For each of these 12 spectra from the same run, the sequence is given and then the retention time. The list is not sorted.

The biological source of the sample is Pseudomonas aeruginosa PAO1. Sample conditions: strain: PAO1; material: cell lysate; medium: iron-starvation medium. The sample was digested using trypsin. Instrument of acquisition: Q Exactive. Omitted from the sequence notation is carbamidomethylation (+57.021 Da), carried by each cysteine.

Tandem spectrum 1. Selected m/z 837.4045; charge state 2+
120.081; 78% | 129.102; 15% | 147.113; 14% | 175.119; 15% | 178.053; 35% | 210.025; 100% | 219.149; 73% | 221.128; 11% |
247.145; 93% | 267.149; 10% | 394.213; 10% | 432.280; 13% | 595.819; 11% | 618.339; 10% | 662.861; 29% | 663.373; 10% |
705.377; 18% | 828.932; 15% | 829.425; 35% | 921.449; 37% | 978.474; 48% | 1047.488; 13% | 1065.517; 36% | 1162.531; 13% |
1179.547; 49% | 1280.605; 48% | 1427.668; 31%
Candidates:
1. VFFTNSGSESADTALK (0.99)
Assignments: 120.08: imm F; 129.10: y1-H2O; 147.11: y1; 219.15: a2; 247.15: b2; 394.21: b3; 432.28: y4; 618.34: y6; 705.38: y7; 921.45: y9; 978.47: y10; 1047.49: y11-H2O; 1065.52: y11; 1162.53: y12-NH3; 1179.55: y12; 1280.61: y13; 1427.67: y14
Eluted at 85.2 min

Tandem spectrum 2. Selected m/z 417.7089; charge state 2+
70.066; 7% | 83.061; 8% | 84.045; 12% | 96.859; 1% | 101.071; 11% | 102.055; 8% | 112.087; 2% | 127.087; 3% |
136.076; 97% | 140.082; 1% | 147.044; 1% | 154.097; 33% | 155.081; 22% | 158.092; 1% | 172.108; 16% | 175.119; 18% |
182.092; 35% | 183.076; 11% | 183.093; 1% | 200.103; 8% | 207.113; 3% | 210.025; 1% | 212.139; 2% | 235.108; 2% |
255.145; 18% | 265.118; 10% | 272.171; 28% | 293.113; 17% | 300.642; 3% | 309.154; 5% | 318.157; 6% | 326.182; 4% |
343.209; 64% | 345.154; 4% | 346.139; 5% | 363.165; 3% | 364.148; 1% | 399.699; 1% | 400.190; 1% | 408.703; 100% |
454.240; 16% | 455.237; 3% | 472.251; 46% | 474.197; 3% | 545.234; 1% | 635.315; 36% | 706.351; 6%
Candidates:
1. QAYEAPR (0.99)
Assignments: 70.07: imm P; 84.05: imm E-H2O; 101.07: a1; 102.06: imm E; 112.09: imm R-NH3; 136.08: imm Y; 158.09: y1-NH3; 172.11: a2; 175.12: y1; 182.09: b2-H2O; 183.08: b2-NH3; 200.10: b2; 207.11: internal-AY-CO; 235.11: internal-AY; 255.15: y2-NH3; 265.12: internal-YE-CO; 272.17: y2; 293.11: internal-YE; 309.15: y5-H2O 2+; 326.18: y3-NH3; 343.21: y3; 345.15: b3-H2O; 346.14: b3-NH3; 363.17: b3; 364.15: internal-AYE; 408.70: p-H2O 2+; 454.24: y4-H2O; 472.25: y4; 474.20: b4-H2O; 545.23: b5-H2O; 635.32: y5; 706.35: y6
Eluted at 30.6 min

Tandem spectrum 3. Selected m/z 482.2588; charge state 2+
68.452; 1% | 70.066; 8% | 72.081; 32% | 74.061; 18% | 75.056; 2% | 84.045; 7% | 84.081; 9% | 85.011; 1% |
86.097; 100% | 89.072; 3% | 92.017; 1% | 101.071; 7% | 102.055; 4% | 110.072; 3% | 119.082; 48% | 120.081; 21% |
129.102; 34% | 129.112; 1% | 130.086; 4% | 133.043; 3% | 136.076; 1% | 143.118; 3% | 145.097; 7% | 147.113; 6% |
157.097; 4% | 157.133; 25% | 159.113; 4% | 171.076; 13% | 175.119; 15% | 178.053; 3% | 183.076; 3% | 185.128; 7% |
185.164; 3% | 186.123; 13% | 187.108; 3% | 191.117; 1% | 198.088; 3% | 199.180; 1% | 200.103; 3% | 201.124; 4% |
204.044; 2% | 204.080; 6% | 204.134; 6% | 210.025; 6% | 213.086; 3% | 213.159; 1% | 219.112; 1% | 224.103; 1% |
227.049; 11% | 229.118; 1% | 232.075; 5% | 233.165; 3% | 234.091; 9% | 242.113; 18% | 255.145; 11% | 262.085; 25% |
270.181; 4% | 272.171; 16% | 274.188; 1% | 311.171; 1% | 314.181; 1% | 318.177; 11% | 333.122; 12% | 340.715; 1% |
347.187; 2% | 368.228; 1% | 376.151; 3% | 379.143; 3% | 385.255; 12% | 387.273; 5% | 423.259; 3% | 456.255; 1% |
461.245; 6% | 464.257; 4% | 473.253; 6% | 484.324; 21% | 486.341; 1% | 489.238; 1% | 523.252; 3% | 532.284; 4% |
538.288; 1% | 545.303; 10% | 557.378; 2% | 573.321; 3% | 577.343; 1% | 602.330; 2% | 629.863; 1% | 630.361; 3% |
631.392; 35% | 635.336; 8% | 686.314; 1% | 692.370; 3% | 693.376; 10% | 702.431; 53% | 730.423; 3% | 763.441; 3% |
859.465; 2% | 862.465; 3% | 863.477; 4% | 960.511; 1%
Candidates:
1. TCAFVIPR (0.99)
Assignments: 70.07: imm P; 72.08: imm V; 74.06: a1; 86.10: imm L/I; 120.08: imm F; 129.11: imm R; 133.04: imm C(cam); 175.12: y1; 185.16: internal-VI-CO; 191.12: internal-AF-CO; 204.08: internal-CA-CO; 213.16: internal-VI; 219.11: internal-AF; 232.08: internal-CA; 234.09: a2; 255.15: y2-NH3; 262.09: b2; 272.17: y2; 333.12: b3; 368.23: y3-NH3; 379.14: internal-CAF; 385.26: y3; 473.25: p-H2O 2+; 484.32: y4; 631.39: y5; 702.43: y6; 862.47: y7
Likely co-fragmented peptide: VGLFGGAGVGK [z=2] - 147.11: y1; 157.10: b2; 204.13: y2; 270.18: b3; 545.30: y7; 602.33: b7; 692.37: y8
Eluted at 79.1 min

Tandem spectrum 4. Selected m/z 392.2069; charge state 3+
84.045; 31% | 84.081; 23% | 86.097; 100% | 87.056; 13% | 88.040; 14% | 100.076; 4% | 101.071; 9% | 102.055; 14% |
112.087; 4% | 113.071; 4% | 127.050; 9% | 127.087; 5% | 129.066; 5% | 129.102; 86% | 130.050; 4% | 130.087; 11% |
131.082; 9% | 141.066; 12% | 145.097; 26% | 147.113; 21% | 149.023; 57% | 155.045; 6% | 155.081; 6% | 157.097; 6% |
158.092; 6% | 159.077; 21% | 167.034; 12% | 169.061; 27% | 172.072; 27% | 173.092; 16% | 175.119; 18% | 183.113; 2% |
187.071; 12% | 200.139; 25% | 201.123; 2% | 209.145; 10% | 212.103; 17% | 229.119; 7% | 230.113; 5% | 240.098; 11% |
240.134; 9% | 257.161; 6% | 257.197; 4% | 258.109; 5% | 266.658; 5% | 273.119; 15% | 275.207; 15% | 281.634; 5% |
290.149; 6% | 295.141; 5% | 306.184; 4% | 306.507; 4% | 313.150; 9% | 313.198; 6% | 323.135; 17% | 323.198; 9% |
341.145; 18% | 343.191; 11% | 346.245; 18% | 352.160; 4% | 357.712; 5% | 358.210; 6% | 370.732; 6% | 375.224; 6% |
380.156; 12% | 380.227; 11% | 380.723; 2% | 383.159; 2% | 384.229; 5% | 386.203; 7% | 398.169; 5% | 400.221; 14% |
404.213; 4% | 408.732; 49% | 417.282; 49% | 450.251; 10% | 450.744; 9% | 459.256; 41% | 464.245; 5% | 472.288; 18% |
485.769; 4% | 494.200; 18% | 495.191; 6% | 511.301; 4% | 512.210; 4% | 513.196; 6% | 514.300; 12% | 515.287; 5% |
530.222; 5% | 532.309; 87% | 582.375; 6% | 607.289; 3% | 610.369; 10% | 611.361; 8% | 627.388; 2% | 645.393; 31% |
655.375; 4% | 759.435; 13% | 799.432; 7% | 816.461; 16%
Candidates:
1. EGATGNIDAAKK (0.99)
Assignments: 84.05: imm E-H2O; 84.08: imm K-NH3; 86.10: imm L/I; 87.06: imm N; 88.04: imm D; 101.07: internal-GA-CO; 102.06: a1; 129.07: internal-GA; 129.10: y1-H2O; 130.09: y1-NH3; 145.10: internal-AT-CO; 147.11: y1; 155.08: internal-AT-H2O; 159.08: a2; 169.06: b2-H2O; 172.07: internal-GN; 173.09: internal-AT; 187.07: b2; 200.14: internal-AK; 201.12: internal-ID-CO; 209.15: y4 2+; 229.12: internal-ID; 230.11: a3; 240.10: b3-H2O; 257.20: y2-H2O; 258.11: b3; 266.66: y5 2+; 273.12: internal-TGN; 275.21: y2; 306.51: y9 3+; 323.20: y6 2+; 341.15: b4-H2O; 346.25: y3; 386.20: p-H2O 3+; 398.17: b5-H2O; 400.22: y8-NH3 2+; 408.73: y8 2+; 417.28: y4; 450.25: y9-H2O 2+; 450.74: y9-NH3 2+; 459.26: y9 2+; 485.77: y10-H2O 2+; 512.21: b6-H2O; 513.20: b6-NH3; 514.30: y5-H2O; 515.29: y5-NH3; 530.22: b6; 532.31: y5; 627.39: y6-H2O; 645.39: y6; 759.44: y7; 799.43: y8-NH3; 816.46: y8
Eluted at 24.2 min

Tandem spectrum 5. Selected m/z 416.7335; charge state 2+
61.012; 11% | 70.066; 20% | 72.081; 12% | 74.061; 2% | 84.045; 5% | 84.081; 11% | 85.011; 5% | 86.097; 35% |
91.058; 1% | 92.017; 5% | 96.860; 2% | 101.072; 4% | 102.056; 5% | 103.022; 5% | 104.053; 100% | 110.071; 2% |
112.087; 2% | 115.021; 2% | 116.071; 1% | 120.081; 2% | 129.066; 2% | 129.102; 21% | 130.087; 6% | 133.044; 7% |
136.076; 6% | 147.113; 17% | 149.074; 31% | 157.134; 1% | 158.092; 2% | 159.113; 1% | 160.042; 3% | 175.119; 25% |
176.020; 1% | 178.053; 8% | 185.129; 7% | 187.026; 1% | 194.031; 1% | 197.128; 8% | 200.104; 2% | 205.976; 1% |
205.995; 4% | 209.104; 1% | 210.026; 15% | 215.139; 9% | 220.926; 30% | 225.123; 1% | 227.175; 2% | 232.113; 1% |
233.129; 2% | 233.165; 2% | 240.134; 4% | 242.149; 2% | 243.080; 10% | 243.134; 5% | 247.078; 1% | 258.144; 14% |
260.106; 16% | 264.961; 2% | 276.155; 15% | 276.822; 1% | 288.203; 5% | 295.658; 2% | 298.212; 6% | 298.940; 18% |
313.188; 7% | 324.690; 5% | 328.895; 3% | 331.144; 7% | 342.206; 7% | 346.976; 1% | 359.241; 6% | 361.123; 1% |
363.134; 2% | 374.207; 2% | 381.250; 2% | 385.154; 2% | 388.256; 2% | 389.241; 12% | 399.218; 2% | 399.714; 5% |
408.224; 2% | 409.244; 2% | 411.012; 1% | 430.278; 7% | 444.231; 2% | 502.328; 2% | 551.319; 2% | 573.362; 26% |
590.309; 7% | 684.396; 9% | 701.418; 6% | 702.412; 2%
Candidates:
1. MQALIEK (0.99)
Assignments: 84.05: imm E-H2O; 84.08: imm K-NH3; 86.10: imm L/I; 101.07: imm Q; 102.06: imm E; 104.05: imm M; 129.10: y1-H2O; 130.09: y1-NH3; 147.11: y1; 157.13: internal-AL-CO; 185.13: internal-AL; 200.10: internal-QA; 215.14: internal-IE-CO; 225.12: internal-IE-H2O; 227.18: internal-LI; 232.11: a2; 243.08: b2-NH3; 243.13: internal-IE; 258.14: y2-H2O; 260.11: b2; 276.16: y2; 298.21: internal-ALI; 313.19: internal-QAL; 331.14: b3; 342.21: y6-H2O 2+; 389.24: y3; 408.22: p-NH3 2+; 444.23: b4; 502.33: y4; 573.36: y5; 684.40: y6-NH3; 701.42: y6
Eluted at 51.4 min

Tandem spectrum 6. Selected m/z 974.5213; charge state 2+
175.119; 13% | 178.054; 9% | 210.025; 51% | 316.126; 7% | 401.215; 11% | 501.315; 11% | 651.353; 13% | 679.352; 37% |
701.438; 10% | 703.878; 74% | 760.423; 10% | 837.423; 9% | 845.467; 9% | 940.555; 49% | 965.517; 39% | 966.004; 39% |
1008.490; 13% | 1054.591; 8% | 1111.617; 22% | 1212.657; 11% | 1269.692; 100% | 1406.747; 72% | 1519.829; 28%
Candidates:
1. GSNGLLHGTGNPAATVNLVR (0.99)
Assignments: 175.12: y1; 316.13: b4; 501.32: y4; 651.35: a7; 679.35: b7; 701.44: y6; 703.88: y14 2+; 760.42: y15 2+; 837.42: b9; 845.47: y17 2+; 940.56: y9; 965.52: p-H2O 2+; 966.00: p-NH3 2+; 1008.49: b11; 1054.59: y10; 1111.62: y11; 1212.66: y12; 1269.69: y13; 1406.75: y14; 1519.83: y15
Eluted at 91.5 min

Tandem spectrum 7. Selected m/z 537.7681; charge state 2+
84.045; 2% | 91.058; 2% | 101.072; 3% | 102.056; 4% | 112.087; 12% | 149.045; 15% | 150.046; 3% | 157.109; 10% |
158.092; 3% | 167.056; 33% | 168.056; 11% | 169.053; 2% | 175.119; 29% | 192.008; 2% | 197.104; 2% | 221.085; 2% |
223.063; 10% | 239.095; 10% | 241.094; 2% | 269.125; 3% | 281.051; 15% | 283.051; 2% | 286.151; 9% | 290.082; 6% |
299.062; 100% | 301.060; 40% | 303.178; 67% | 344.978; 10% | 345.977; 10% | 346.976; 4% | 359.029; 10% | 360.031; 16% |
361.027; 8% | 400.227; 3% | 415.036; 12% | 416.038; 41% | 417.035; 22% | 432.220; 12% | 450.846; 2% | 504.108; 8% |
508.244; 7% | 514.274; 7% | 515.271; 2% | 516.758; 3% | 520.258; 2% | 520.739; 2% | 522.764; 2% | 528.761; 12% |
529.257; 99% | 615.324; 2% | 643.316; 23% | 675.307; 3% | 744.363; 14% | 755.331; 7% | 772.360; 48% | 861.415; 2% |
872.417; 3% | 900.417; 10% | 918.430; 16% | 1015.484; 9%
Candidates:
1. RGSVNEEQR (0.99)
Assignments: 84.05: imm E-H2O; 101.07: imm Q; 102.06: imm E; 112.09: imm R-NH3; 157.11: y1-H2O; 158.09: y1-NH3; 175.12: y1; 197.10: b2-NH3; 286.15: y2-NH3; 303.18: y2; 400.23: b4; 432.22: y3; 514.27: b5; 528.76: p-H2O 2+; 529.26: p-NH3 2+; 615.32: a6; 643.32: b6; 675.31: y5; 744.36: a7; 755.33: b7-NH3; 772.36: b7; 861.42: y7; 900.42: b8; 918.43: y8
Eluted at 10.5 min

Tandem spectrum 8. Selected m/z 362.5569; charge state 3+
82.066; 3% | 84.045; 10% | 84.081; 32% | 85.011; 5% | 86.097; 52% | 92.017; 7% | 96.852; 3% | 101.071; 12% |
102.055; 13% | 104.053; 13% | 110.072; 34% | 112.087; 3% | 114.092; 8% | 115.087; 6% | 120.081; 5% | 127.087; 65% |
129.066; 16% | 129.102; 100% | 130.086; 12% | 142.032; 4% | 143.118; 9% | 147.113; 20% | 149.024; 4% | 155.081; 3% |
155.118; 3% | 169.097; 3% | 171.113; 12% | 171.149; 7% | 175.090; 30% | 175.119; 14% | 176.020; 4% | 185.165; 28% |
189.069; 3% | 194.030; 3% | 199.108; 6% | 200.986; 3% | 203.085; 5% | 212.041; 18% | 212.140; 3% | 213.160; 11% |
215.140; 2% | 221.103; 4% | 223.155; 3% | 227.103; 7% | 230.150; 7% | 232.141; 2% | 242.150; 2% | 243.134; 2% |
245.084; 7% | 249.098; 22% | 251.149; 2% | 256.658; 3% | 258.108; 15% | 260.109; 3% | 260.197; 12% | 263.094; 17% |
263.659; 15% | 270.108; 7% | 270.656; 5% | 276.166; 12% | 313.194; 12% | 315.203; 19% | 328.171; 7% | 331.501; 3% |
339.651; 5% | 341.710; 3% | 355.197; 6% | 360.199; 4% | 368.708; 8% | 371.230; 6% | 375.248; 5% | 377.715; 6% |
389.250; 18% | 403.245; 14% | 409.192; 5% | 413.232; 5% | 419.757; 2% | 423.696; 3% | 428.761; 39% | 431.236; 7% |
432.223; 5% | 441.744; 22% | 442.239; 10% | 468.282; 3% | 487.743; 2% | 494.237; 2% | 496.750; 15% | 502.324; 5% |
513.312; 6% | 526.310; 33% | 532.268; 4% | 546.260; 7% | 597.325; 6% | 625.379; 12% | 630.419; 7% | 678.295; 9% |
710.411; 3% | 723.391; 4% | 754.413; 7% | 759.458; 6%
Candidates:
1. TKPEKIEIK (0.99)
Assignments: 84.05: imm E-H2O; 84.08: imm K-NH3; 86.10: imm L/I; 102.06: imm E; 129.10: y1-H2O; 130.09: y1-NH3; 147.11: y1; 212.14: b2-H2O; 230.15: b2; 260.20: y2; 371.23: y3-H2O; 419.76: y7-H2O 2+; 428.76: y7 2+; 502.32: y4; 630.42: y5; 759.46: y6
Likely co-fragmented peptide: AMGAEVHITR [z=3] - 175.12: y1; 203.09: b2; 260.11: b3; 276.17: y2; 389.25: y3; 526.31: y4; 625.38: y5
Eluted at 55.0 min

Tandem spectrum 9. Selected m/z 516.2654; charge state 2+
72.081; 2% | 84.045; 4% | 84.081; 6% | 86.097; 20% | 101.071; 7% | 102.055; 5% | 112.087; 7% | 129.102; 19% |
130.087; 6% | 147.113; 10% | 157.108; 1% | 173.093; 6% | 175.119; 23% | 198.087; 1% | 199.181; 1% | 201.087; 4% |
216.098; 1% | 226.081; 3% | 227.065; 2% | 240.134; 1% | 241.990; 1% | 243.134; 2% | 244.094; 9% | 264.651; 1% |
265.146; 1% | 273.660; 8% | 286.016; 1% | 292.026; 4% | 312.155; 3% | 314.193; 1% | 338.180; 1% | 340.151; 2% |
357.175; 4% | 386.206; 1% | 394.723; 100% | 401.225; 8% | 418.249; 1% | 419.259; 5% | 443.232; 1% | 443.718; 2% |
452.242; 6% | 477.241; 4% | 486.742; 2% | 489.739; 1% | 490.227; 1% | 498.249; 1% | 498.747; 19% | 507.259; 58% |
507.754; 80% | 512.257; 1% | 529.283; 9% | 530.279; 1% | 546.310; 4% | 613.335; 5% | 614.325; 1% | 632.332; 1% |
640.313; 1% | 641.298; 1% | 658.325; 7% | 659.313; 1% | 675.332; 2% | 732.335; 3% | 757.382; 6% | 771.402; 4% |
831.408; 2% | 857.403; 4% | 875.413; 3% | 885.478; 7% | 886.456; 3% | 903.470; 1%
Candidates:
1. QDLEQSRR (0.99)
Assignments: 84.05: imm E-H2O; 86.10: imm L/I; 101.07: a1; 102.06: imm E; 112.09: imm R-NH3; 157.11: y1-H2O; 175.12: y1; 216.10: a2; 226.08: b2-H2O; 227.07: b2-NH3; 243.13: internal-LE; 244.09: b2; 264.65: y4-H2O 2+; 265.15: y4-NH3 2+; 273.66: y4 2+; 314.19: y2-NH3; 338.18: y5 2+; 340.15: b3-NH3; 357.18: b3; 386.21: y6-NH3 2+; 394.72: y6 2+; 401.23: y3-NH3; 418.25: y3; 443.23: y7-H2O 2+; 443.72: y7-NH3 2+; 452.24: y7 2+; 507.26: p-H2O 2+; 507.75: p-NH3 2+; 529.28: y4-NH3; 546.31: y4; 658.33: y5-NH3; 771.40: y6-NH3; 857.40: b7; 903.47: y7
Eluted at 19.1 min

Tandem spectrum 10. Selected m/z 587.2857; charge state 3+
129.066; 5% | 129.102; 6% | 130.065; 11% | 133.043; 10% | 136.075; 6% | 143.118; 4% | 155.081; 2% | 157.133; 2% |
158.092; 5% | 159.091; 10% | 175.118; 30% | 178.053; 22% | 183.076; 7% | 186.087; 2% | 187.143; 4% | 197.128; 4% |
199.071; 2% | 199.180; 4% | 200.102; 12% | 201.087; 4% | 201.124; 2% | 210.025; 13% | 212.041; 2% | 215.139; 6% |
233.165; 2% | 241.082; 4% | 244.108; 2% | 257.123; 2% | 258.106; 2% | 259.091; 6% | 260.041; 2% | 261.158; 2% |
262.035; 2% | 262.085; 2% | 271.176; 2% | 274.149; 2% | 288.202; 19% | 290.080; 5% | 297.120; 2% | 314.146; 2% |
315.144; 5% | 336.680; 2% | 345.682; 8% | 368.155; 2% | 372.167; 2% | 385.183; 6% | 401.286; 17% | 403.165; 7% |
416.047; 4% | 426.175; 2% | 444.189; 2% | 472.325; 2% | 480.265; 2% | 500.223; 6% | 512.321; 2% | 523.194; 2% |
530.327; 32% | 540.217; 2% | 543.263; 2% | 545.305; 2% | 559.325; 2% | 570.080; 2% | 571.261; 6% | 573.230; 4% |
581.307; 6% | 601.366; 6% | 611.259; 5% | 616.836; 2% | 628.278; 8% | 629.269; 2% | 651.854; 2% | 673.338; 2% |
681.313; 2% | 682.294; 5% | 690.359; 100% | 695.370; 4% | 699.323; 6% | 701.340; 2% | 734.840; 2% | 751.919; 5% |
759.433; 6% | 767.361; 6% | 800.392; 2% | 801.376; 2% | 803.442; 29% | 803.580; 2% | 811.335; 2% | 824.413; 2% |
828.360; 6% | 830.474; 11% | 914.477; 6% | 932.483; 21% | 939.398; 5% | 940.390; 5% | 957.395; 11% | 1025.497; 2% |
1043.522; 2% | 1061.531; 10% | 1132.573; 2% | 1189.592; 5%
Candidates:
1. AQGQWGAEEICELIR (0.99)
Assignments: 129.07: internal-GA; 133.04: imm C(cam); 158.09: y1-NH3; 159.09: imm W; 175.12: y1; 183.08: b2-NH3; 186.09: internal-QG; 200.10: b2; 201.09: internal-AE; 241.08: internal-EE-H2O; 244.11: internal-WG; 257.12: b3; 258.11: internal-GAE; 259.09: internal-EE; 262.09: internal-CE-CO; 271.18: y2-NH3; 288.20: y2; 290.08: internal-CE; 314.15: internal-QGQ; 315.14: internal-QW; 336.68: y5-H2O 2+; 345.68: y5 2+; 368.16: b4-NH3; 372.17: internal-GQW; 385.18: b4; 401.29: y3; 403.17: internal-EIC; 444.19: internal-WGAE; 500.22: internal-QGQW; 512.32: y4-H2O; 530.33: y4; 543.26: a5; 571.26: b5; 611.26: b6-NH3; 628.28: b6; 673.34: y5-NH3; 681.31: b7-H2O; 682.29: b7-NH3; 690.36: y5; 699.32: b7; 803.44: y6; 811.34: b8-NH3; 828.36: b8; 914.48: y7-H2O; 932.48: y7; 939.40: b9-H2O; 957.40: b9; 1043.52: y8-H2O; 1061.53: y8; 1132.57: y9; 1189.59: y10
Eluted at 118.0 min

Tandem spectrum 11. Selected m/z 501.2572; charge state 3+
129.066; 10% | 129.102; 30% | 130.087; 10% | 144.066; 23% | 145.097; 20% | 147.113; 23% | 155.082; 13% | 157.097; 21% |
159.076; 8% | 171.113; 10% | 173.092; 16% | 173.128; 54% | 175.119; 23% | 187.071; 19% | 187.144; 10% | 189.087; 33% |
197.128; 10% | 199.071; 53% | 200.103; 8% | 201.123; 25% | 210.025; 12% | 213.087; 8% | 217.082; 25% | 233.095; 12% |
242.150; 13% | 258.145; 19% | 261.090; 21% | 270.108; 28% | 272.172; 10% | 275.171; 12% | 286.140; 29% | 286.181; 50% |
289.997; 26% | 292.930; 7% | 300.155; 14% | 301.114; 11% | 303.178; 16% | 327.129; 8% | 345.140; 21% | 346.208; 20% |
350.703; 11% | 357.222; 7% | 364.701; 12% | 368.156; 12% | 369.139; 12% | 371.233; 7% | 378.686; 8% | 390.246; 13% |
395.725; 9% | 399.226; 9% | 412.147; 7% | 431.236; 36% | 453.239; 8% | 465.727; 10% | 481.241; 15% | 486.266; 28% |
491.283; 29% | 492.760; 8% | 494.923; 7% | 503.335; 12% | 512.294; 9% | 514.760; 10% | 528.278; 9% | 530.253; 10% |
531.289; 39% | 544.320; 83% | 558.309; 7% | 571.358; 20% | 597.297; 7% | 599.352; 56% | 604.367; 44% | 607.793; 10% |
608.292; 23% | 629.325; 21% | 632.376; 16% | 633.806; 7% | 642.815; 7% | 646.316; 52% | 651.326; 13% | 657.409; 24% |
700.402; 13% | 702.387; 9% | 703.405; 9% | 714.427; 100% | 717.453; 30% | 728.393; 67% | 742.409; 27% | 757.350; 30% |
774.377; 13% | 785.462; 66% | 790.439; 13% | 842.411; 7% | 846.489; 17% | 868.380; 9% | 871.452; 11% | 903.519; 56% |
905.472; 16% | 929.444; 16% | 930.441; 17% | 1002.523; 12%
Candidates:
1. SLRELEQDGQAQK (0.99)
Assignments: 129.10: y1-H2O; 130.09: y1-NH3; 147.11: y1; 173.13: a2; 201.12: b2; 258.15: y2-NH3; 275.17: y2; 301.11: internal-QDG; 346.21: y3; 357.22: b3; 364.70: b6 2+; 378.69: y7-H2O 2+; 486.27: b4; 528.28: internal-RELE; 531.29: y5; 571.36: a5; 599.35: b5; 642.82: y11-NH3 2+; 646.32: y6; 651.33: y11 2+; 700.40: a6; 728.39: b6; 757.35: y7-NH3; 774.38: y7
Likely co-fragmented peptide: DTAGLLQQR [z=2] - 175.12: y1; 217.08: b2; 303.18: y2; 345.14: b4; 431.24: y3; 544.32: y4; 657.41: y5; 714.43: y6; 785.46: y7
Eluted at 61.7 min

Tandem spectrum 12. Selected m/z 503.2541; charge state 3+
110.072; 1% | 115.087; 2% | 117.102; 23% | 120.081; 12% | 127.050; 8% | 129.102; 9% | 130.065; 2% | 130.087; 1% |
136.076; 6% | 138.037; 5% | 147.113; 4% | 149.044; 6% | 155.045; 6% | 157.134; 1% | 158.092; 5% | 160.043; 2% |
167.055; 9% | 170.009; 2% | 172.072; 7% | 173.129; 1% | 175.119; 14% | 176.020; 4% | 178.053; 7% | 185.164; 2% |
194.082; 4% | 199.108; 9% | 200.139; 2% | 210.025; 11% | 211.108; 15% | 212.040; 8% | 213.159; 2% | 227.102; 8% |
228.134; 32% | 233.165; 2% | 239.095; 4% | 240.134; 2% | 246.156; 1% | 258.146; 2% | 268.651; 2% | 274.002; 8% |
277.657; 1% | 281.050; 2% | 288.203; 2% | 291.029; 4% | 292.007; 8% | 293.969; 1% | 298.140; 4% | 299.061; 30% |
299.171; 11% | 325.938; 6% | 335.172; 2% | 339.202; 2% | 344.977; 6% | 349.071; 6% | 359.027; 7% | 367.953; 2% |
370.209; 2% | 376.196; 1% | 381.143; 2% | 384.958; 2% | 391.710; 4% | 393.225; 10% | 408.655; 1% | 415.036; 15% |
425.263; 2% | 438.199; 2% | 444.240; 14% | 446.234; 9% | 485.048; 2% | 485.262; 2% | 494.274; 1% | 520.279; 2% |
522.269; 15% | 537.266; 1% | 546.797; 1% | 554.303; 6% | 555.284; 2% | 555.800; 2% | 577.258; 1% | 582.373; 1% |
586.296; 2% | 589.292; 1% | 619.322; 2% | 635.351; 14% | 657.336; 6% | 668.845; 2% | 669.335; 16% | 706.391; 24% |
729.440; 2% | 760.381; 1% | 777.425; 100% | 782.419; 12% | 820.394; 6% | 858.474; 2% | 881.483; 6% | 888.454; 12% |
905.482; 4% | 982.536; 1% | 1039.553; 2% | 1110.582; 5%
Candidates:
1. GNPEAGTVLDEHIR (0.99)
Assignments: 110.07: imm H; 155.05: b2-NH3; 158.09: y1-NH3; 172.07: b2; 175.12: y1; 268.65: y4-H2O 2+; 277.66: y4 2+; 288.20: y2; 335.17: y5 2+; 381.14: b4-NH3; 391.71: y6 2+; 425.26: y3; 446.23: y12 3+; 520.28: y9 2+; 546.80: y10-H2O 2+; 554.30: y4; 555.80: y10 2+; 668.85: y12 2+; 669.34: y5; 782.42: y6; 881.48: y7; 982.54: y8; 1039.55: y9; 1110.58: y10
Likely co-fragmented peptide: VQAAIEFAR [z=2] - 228.13: b2; 246.16: y2; 299.17: b3; 370.21: b4; 393.23: y3; 522.27: y4; 635.35: y5; 706.39: y6; 777.43: y7; 905.48: y8
Eluted at 71.3 min